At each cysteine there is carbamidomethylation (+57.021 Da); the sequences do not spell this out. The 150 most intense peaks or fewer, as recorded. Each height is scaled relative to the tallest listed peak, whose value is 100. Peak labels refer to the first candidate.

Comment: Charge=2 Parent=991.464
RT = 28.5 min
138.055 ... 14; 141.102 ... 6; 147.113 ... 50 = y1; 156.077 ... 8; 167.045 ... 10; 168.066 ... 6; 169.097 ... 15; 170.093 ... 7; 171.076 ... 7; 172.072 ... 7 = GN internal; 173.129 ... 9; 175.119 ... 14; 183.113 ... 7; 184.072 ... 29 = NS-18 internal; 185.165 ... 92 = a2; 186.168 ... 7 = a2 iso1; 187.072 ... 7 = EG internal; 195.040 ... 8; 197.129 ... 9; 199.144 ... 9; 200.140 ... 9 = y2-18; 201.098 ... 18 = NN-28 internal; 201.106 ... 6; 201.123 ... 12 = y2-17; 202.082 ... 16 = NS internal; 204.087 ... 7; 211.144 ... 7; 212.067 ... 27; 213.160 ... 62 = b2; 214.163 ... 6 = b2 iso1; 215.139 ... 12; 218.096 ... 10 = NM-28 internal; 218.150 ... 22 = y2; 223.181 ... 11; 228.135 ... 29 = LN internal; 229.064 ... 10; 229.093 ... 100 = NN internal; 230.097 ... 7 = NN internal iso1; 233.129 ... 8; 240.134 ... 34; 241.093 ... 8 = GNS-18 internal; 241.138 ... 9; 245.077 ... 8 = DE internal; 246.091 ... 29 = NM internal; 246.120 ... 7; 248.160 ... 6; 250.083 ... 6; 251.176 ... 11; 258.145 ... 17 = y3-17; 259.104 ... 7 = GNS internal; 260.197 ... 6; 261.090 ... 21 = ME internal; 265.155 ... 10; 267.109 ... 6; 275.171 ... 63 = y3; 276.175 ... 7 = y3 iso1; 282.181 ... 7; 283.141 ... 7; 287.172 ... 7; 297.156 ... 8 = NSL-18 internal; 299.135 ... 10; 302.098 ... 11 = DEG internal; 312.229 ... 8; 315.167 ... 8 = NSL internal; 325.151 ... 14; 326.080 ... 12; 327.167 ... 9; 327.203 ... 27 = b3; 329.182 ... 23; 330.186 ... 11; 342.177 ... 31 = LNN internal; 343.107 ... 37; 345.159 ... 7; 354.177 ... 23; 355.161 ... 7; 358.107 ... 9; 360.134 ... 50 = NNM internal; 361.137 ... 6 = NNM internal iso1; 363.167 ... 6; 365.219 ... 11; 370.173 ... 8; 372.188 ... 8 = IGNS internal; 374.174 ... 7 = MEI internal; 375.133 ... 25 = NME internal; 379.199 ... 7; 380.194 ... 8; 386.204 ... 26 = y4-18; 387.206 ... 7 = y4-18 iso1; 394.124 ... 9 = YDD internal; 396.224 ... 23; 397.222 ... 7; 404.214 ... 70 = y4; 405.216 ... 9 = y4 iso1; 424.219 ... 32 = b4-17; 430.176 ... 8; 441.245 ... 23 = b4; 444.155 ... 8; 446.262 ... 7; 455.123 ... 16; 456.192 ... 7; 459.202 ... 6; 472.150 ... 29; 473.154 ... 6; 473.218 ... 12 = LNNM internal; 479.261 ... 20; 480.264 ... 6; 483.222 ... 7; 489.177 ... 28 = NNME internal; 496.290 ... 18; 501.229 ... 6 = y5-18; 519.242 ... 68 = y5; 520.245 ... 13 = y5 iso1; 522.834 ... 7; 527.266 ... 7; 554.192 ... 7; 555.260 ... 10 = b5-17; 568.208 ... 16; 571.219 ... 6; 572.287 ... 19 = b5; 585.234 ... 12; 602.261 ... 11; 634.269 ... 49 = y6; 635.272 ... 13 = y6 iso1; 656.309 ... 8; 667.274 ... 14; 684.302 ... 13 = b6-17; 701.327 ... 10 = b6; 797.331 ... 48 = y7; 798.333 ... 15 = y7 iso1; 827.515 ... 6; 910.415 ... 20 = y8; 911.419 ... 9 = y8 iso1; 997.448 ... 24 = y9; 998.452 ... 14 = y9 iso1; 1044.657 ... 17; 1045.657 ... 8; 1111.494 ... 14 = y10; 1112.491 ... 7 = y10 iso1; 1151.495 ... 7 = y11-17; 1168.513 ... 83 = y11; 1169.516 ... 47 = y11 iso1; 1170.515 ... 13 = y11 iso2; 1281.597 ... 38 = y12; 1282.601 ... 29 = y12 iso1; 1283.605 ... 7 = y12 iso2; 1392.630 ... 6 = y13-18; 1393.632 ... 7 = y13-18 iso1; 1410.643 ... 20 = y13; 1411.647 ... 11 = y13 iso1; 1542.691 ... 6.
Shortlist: {"VLNNMEIGNSLYDDEGAK": "99%"}
PTMs: none | Calculated mass: 1980.9099 Da | Share of listed intensity explained: 67% | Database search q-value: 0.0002 | Order taken from the database: V1-L2

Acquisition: Experimental condition: organism: Vibrio anguillarum. enzyme=trypsin. The instrument was Q Exactive, and the fragmentation method was HCD.